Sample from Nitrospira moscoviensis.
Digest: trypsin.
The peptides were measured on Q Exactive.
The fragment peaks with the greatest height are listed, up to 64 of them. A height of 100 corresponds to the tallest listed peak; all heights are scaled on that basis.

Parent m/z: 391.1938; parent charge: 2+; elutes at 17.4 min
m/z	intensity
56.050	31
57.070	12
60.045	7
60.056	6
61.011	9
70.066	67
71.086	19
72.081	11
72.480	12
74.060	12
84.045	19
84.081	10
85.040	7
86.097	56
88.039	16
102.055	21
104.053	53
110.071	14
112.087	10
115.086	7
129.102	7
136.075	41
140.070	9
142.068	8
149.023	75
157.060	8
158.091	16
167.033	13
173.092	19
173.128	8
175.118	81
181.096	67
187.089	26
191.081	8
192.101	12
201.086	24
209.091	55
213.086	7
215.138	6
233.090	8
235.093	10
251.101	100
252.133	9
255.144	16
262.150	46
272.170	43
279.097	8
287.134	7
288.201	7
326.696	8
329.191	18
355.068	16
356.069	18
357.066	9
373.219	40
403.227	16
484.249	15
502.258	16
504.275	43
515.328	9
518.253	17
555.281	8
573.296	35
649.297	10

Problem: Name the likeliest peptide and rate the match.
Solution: [Gln->pyro-Glu]-QPAETPR
Estimated confidence: high

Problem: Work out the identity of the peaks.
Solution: 70.066: imm(P), 74.060: imm(T), 84.045: a1, 102.055: imm(E), 112.087: imm(R-NH3), 158.091: y1-NH3, 175.118: y1, 181.096: a2, 191.081: b2-H2O, 209.091: b2, 252.133: a3, 255.144: y2-NH3, 272.170: y2, 373.219: y3, 484.249: y4-H2O, 502.258: y4, 555.281: y5-H2O, 573.296: y5

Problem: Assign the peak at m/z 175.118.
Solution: The annotation at m/z 175.118 is y1, which stands for the last residue (R), charge 1+.